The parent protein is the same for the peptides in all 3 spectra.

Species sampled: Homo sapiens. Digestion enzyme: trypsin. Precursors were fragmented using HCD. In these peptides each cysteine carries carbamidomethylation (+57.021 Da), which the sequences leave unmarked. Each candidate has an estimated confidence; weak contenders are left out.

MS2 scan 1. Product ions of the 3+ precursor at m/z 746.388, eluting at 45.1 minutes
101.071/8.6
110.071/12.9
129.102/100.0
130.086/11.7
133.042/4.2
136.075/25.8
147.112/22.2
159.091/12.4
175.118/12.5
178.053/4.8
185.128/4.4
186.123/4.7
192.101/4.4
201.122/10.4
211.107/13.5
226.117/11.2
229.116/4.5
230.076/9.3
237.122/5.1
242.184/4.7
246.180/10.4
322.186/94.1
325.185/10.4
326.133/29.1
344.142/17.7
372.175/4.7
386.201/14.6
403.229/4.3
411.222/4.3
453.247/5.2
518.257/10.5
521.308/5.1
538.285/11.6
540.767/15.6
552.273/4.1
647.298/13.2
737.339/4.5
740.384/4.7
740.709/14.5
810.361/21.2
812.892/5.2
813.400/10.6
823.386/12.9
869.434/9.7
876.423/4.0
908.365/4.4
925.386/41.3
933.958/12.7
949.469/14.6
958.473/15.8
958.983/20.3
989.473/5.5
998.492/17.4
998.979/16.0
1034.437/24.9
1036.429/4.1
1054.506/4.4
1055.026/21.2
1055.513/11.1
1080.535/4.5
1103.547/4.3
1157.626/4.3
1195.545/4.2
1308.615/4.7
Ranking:
  KLEELMGKIDEKEEKDFR [secure, 99%]
Peaks accounted for:
175.118: y1
322.186: y2
823.386: y6
1080.535: y8
540.767: y8^2
1195.545: y9
1308.615: y10
812.892: y13^2
869.434: y14^2
933.958: y15^2
998.492: y16^2
1055.026: y17^2
242.184: b2
1157.626: b10
958.473: b16^2
989.473: y16-18^2
949.469: b16-18^2
740.384: precursor-18^3
740.709: precursor-17^3
372.175: LEE internal
958.983: b16^2 iso1

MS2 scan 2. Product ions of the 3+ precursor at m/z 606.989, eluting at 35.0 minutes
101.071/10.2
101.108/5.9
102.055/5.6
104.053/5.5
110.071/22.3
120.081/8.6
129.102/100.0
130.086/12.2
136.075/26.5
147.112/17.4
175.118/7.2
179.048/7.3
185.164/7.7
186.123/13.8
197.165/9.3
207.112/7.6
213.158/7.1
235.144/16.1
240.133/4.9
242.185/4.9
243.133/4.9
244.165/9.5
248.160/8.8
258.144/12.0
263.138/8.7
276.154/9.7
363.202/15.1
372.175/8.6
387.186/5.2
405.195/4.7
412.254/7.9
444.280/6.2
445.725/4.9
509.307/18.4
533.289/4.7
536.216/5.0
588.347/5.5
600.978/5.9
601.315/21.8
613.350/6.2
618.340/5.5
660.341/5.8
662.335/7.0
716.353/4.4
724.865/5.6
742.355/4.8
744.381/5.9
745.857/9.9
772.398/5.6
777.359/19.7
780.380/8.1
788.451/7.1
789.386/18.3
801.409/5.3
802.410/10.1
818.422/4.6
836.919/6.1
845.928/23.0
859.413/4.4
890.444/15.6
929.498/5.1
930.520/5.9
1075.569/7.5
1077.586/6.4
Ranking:
  KLEELMGKIDEKEEK [secure, 99%]
Peaks accounted for:
147.112: y1
276.154: y2
405.195: y3
533.289: y4
662.335: y5
777.359: y6
890.444: y7
445.725: y7^2
1075.569: y9
660.341: y11^2
724.865: y12^2
789.386: y13^2
845.928: y14^2
242.185: b2
613.350: b5
744.381: b6
801.409: b7
929.498: b8
772.398: b13^2
836.919: b14^2
129.102: y1-18
130.086: y1-17
258.144: y2-18
387.186: y3-18
716.353: y12-17^2
780.380: y13-18^2
101.108: a1
600.978: precursor-18^3
601.315: precursor-17^3
372.175: LEE internal
102.055: imm(E)
104.053: imm(M)

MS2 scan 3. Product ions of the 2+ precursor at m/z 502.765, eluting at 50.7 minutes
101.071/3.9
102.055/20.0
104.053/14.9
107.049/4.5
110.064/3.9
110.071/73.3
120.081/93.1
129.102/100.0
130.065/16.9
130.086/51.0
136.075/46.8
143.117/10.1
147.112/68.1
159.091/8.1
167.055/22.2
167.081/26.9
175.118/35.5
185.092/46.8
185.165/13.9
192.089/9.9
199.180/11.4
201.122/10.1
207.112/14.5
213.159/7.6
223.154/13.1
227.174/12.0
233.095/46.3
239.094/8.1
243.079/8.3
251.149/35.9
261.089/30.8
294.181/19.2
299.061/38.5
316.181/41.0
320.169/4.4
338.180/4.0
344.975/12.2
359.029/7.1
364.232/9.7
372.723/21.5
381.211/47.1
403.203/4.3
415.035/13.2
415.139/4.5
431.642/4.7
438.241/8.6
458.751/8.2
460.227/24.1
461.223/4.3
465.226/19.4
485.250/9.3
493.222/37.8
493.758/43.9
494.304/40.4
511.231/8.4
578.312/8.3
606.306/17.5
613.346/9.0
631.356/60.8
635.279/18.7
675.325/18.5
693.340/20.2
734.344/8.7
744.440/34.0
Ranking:
  EMIHLSFK [secure, 99%]
Peaks accounted for:
147.112: y1
294.181: y2
381.211: y3
494.304: y4
631.356: y5
316.181: y5^2
744.440: y6
372.723: y6^2
438.241: y7^2
261.089: b2
511.231: b4
129.102: y1-18
130.086: y1-17
613.346: y5-18
243.079: b2-18
493.222: b4-18
606.306: b5-18
693.340: b6-18
102.055: a1
233.095: a2
493.758: precursor-18^2
201.122: LS internal
223.154: IH-28 internal
251.149: IH internal
320.169: HLS-18 internal
338.180: HLS internal
364.232: IHL internal
485.250: HLSF internal
104.053: imm(M)
110.071: imm(H)
120.081: imm(F)

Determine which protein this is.
Izumo sperm-egg fusion protein 3 (IZUMO3, Q5VZ72).

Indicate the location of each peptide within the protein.
EMIHLSFK (57-64), KLEELMGKIDEKEEK (219-233), KLEELMGKIDEKEEKDFR (219-236).

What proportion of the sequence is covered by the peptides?
A total of 26 of 239 residues (11%).